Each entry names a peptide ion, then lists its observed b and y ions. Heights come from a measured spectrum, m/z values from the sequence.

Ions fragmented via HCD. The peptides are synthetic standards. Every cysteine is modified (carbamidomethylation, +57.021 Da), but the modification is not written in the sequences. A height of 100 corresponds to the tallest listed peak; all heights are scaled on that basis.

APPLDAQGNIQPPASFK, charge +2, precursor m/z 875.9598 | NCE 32
147.113 7 y1
169.097 24 b2
266.150 11 b3
294.181 4 y2
379.234 4 b4
381.213 5 y3
452.250 3 y4
494.261 9 b5
549.303 13 y5
565.298 4 b6
629.333 2 y12++
646.356 100 y6
693.357 4 b7
750.378 1 b8
774.414 5 y7
791.915 4 y15++
840.441 35 y16++
864.421 2 b9
887.499 2 y8
977.505 4 b10
1001.541 3 y9
1058.563 11 y10
1105.564 6 b11
1186.621 3 y11
1257.659 9 y12
1372.686 6 y13
1485.770 2 y14
1582.822 21 y15

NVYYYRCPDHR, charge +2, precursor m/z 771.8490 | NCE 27
175.119 12 y1
312.178 100 y2
1231.520 88 b9
1368.579 6 b10

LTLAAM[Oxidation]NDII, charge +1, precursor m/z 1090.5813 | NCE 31
215.139 26 b2
328.223 16 b3
399.260 51 b4
470.297 39 b5
617.333 21 b6
621.291 22 y5
846.403 100 b8

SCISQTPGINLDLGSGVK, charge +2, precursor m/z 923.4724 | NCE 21
147.113 5 y1
248.070 14 b2
361.154 18 b3
447.256 9 y5
448.186 9 b4
560.340 9 y6
576.245 9 b5
675.367 5 y7
677.292 41 b6
799.941 9 y16++
902.494 14 y9
944.451 9 b9
1169.652 100 y12
1270.700 27 y13
1485.791 14 y15

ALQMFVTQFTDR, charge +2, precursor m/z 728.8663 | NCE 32
175.119 35 y1
185.128 29 b2
290.146 7 y2
313.187 67 b3
391.194 11 y3
444.228 10 b4
538.262 25 y4
591.296 6 b5
666.321 22 y5
690.364 2 b6
767.368 100 y6
866.437 84 y7
1013.505 100 y8
1144.546 83 y9
1272.604 19 y10

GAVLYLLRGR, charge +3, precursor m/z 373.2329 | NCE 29
129.066 8 b2
175.119 3 y1
228.134 5 b3
232.140 3 y2
251.166 2 y4++
307.708 6 y5++
389.240 53 y6++
445.782 100 y7++
495.316 53 y8++
501.326 2 y4
614.410 6 y5
777.473 5 y6